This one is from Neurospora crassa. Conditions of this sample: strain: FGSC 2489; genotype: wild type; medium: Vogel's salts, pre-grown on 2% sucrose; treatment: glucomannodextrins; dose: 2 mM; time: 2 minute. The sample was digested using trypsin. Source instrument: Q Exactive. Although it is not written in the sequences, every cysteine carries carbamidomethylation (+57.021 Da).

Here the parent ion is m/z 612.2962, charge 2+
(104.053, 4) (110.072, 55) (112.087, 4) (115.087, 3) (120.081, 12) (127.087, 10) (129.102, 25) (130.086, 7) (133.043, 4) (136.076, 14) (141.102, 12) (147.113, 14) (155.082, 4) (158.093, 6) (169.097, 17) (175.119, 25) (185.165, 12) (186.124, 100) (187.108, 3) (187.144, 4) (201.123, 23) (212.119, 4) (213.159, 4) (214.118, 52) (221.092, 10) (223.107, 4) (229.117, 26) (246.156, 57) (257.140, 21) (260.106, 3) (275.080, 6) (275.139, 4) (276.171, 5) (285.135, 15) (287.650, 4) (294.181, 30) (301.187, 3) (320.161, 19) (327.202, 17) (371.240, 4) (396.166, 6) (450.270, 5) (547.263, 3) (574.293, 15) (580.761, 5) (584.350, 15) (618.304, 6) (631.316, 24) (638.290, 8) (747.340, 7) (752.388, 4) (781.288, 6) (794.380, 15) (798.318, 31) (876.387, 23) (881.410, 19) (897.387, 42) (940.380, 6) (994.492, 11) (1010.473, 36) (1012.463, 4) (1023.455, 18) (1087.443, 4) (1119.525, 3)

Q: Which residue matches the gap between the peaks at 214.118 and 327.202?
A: Gap of 113.084 observed, consistent with residue mass 113.084 for leucine or isoleucine (L/I).

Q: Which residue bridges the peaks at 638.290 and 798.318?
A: The observed gap, 160.028, agrees with the residue mass of cysteine (C) with carbamidomethylation, 160.031.

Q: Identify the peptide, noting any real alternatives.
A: NVIVCNYDAR (99%)

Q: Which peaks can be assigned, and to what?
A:
mz,ion
175.119,y1
246.156,y2
638.290,y5
798.318,y6
897.387,y7
1010.473,y8
214.118,b2
327.202,b3
158.093,y1-NH3
781.288,y6-NH3
186.124,a2
185.165,internal VI-CO
213.159,internal VI
260.106,internal VC
275.080,internal CN
112.087,imm. R-NH3
133.043,imm. C(cam)
136.076,imm. Y

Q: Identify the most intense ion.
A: Assignment for m/z 186.124: a2, i.e. the first 2 residues (NV), charge 1+, minus CO.